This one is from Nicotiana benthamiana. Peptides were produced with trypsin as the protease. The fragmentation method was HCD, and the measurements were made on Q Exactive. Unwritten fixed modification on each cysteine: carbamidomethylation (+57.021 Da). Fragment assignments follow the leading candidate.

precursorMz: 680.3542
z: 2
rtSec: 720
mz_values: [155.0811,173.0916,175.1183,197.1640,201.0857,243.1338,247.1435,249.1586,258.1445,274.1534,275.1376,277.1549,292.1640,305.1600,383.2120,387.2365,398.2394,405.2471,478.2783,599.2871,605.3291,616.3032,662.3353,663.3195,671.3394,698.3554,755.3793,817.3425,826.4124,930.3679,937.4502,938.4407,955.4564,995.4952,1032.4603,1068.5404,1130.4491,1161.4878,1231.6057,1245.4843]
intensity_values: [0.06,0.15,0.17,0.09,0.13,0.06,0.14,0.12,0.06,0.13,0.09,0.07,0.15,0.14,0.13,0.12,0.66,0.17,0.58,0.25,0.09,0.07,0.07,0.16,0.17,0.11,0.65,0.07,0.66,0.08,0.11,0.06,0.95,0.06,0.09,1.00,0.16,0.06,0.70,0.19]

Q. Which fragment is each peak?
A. {"1068.54": "y10", "955.46": "y9", "1231.61": "y11", "826.41": "y8", "755.38": "y7", "599.29": "y5", "175.12": "y1", "671.34": "p-H2O^2+", "405.25": "b3", "173.09": "int(EA-CO)", "292.16": "b2", "383.21": "y3", "201.09": "int(EA)", "274.15": "b2-H2O", "249.16": "int(YI-CO)", "387.24": "b3-H2O", "698.36": "y6", "937.45": "y9-H2O", "275.14": "b2-NH3", "605.33": "b5", "616.30": "y11^2+", "277.15": "int(YI)", "243.13": "int(IE)"}

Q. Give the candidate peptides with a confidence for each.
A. {"KYIEAGVSEHAR": "99%"}

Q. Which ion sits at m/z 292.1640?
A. The identity of the m/z 292.1640 peak is b2: the first 2 residues (KY), charge 1+.